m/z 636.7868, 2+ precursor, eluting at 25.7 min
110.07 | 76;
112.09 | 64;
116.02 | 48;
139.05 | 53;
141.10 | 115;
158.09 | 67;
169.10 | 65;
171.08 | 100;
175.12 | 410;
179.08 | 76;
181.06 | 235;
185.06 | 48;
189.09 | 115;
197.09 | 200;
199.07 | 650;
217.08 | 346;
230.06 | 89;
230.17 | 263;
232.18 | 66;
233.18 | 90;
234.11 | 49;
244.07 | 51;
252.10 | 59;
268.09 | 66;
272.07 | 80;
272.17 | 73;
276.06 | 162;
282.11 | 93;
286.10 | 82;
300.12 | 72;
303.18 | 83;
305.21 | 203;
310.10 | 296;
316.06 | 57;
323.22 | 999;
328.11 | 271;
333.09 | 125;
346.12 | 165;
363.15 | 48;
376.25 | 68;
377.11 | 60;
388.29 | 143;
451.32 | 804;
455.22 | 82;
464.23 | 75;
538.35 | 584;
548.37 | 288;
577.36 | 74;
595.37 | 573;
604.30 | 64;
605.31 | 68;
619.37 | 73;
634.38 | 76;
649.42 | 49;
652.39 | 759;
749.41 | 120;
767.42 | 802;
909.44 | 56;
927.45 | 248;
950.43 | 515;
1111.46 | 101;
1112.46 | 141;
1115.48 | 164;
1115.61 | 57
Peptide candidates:
#1 (ac)-SSEC(cam)DGGSK(tmtpro) | almost certain, 99%
Modifications: acetylation on the N-terminus, carbamidomethylation on C4 and a TMTpro tag on K9
Molecular formula: C43[13C]7H82N12[15N]2O22S
Intensity explained: 52%
Bond coverage: 7 of 8
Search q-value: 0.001
Taxon: Homo sapiens
Observed mass: 1271.559 Da
Interpreted peaks: 451.32 [y1 +K(tmtpro)], 538.35 [y2 +S], 595.37 [y3 +G], 652.39 [y4 +G], 767.42 [y5 +D], 927.45 [y6 +C(cam)], 464.23 [y6²⁺], 217.08 [b2 +(ac)-SS], 346.12 [b3 +E], 577.36 [y3-H2O], 634.38 [y4-H2O], 749.41 [y5-H2O], 909.44 [y6-H2O], 455.22 [y6-H2O²⁺], 199.07 [b2-H2O], 328.11 [b3-H2O], 189.09 [a2], 276.06 [int(C(cam)D)], 333.09 [int(C(cam)DG)], 377.11 [int(SEC(cam))], 305.21 [whole tag]

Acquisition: The analysed material came from Homo sapiens. For digestion, trypsin was used. Acquired on Orbitrap Exploris 480 with HCD.